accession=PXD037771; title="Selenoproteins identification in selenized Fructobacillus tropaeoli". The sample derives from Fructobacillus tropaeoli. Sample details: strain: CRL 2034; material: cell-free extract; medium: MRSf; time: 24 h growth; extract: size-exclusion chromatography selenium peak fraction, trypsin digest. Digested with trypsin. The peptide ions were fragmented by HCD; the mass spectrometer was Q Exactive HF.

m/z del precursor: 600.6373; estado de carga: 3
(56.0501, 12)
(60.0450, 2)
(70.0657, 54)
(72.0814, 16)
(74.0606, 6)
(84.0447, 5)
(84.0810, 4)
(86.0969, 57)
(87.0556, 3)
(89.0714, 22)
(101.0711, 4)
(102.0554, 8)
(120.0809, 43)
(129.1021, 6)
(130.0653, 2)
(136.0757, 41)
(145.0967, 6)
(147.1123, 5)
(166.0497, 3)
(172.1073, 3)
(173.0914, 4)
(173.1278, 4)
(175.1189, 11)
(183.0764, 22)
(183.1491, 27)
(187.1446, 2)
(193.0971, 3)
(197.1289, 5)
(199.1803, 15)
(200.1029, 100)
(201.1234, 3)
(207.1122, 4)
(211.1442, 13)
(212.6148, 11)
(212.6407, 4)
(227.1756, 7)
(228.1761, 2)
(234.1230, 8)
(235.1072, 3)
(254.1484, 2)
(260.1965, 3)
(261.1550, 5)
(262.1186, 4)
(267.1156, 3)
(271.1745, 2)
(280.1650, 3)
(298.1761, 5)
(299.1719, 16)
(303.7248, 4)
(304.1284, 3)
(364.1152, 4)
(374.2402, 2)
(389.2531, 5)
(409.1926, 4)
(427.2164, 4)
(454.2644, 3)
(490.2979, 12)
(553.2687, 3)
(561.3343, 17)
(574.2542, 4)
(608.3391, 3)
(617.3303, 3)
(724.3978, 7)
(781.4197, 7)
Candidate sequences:
* AQVPLSEM[+15.9949]FGYATTLR (confidence 99%)
Chemical formula: C80H126N20O25S; Monoisotopic mass: 1798.8924 Da; Precursor error: -1.3 ppm; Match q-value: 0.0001; From protein: Elongation factor G (fusA, A0A3F3HA15); Organism: Fructobacillus tropaeoli; Measured neutral mass: 1798.890 Da
Fragment ions:
ion	m/z
imm S	60.0450
imm P	70.0657
imm V	72.0814
imm T	74.0606
imm E-H2O	84.0447
imm L/I	86.0969
imm Q	101.0711
imm E	102.0554
imm F	120.0809
imm Y	136.0757
AT-CO internal	145.0967
a2	172.1073
AT internal	173.0914
LS-CO internal	173.1278
y1	175.1189
b2-NH3	183.0764
PL-CO internal	183.1491
VP internal	197.1289
b2	200.1029
LS internal	201.1234
YA-CO internal	207.1122
PL internal	211.1442
YA internal	235.1072
a3	271.1745
PLS-H2O internal	280.1650
PLS internal	298.1761
b3	299.1719
SEM[+15.9949] internal	364.1152
y3	389.2531
PLSE internal	427.2164
y4	490.2979
y5	561.3343
PLSEM[+15.9949] internal	574.2542
y6	724.3978
y7	781.4197